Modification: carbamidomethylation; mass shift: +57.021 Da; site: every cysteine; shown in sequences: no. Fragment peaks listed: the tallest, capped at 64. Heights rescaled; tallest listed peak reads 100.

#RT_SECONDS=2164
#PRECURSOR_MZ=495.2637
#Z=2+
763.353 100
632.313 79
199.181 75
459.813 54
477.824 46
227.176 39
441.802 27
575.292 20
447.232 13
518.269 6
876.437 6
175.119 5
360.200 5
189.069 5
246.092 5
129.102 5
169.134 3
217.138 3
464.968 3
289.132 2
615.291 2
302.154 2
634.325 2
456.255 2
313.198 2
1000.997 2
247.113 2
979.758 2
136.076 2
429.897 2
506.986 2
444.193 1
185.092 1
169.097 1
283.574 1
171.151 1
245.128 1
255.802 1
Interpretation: LLMGGASGGAR (99%)
Mods: none
Formula: C40H72N14O13S
Mass error: +0.5 ppm
Explained intensity: 69%
Bond coverage: 8 of 10
Source protein: Basal cell adhesion molecule (BCAM, P50895)
Residues: 608-618
Taxon: Homo sapiens
Order not fixed by the main ion series: G8-A10
What each peak is:
175.119,y(1)
189.069,internal-MG
199.181,a(2)
227.176,b(2)
246.092,internal-MGG
302.154,internal-LMG
360.200,y(4)
447.232,y(5)
518.269,y(6)
575.292,y(7)
615.291,y(8)-17
632.313,y(8)
763.353,y(9)
876.437,y(10)

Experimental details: The sample analysed here came from Homo sapiens. Peptides were fragmented with HCD.